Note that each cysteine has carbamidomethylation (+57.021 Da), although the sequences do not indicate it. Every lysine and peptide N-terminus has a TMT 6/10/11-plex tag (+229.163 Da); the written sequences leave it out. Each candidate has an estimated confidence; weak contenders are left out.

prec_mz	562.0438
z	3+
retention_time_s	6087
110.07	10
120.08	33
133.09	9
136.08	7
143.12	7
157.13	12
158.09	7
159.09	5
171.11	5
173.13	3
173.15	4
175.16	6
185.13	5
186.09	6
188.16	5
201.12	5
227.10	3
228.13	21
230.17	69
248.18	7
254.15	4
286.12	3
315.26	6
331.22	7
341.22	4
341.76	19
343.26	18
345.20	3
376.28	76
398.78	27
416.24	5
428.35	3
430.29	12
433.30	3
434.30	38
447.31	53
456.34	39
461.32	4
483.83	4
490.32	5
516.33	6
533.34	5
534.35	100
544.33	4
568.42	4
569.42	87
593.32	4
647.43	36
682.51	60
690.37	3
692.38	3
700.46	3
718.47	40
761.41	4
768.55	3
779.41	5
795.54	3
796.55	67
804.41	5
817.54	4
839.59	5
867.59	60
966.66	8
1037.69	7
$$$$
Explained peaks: AV-CO internal (143.12) | AL-CO internal (157.13) | NA-CO internal (158.09) | AV internal (171.11) | LS-CO internal (173.13) | AL internal (185.13) | NA internal (186.09) | LS internal (201.12) | LN internal (228.13) | whole tag (230.17) | a1 (315.26) | LLN internal (341.22) | b1 (343.26) | y1 (376.28) | a2 (428.35) | y2-NH3 (430.29) | y2 (447.31) | b2 (456.34) | y3-H2O (516.33) | y3 (534.35) | b3 (569.42) | y4 (647.43) | b4 (682.51) | y5-H2O (700.46) | y5 (718.47) | a5 (768.55) | b5 (796.55) | y6 (817.54) | a6 (839.59) | b6 (867.59) | b7 (966.66) | b8 (1037.69)
Rank 1: LILLNAVALSAK [99%]
Modifications: only the fixed ones; Theoretical neutral mass: 1683.1064 Da; Mass error: +1.9 ppm; Backbone bonds with an ion: 11 of 11; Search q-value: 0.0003; Order not fixed by the main ion series: none

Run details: The sample is from Bos taurus. Sample conditions: material: serum. The proteins were cleaved with trypsin. MS used: Q Exactive.